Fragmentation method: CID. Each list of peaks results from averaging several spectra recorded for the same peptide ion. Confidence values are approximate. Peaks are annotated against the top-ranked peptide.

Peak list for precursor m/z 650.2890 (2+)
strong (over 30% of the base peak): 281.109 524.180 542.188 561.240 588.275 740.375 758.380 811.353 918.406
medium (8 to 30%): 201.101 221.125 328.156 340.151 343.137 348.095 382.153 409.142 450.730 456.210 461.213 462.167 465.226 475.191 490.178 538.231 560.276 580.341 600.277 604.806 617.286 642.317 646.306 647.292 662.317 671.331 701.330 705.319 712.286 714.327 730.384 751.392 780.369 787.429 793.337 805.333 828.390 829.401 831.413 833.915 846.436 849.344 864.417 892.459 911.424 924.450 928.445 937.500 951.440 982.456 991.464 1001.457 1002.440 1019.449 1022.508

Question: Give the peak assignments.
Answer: 281.109 = y2+, 343.137 = b3-H2O+, 382.153 = y3+, 409.142 = internal-C(+57.02)TF, 475.191 = internal-C(+57.02)SQV, 524.180 = y4-H2O+, 542.188 = y4+, 560.276 = a5+, 588.275 = b5+, 712.286 = y6+, 730.384 = a7+, 740.375 = b7-H2O+, 758.380 = b7+, 793.337 = y7-H2O+, 811.353 = y7+, 918.406 = b8+, 991.464 = a9+, 1002.440 = b9-NH3+, 1019.449 = b9+

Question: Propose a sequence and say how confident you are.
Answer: IC(+57.02)SQVGLC(+57.02)TFD
Assignment confidence: 0.99
Lower-ranked matches: none found

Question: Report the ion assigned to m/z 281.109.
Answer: The peak at m/z 281.109 comes from y2+, that is, the last 2 residues (FD), charge 1+.

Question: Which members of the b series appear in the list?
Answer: b5, b7, b8 and b9.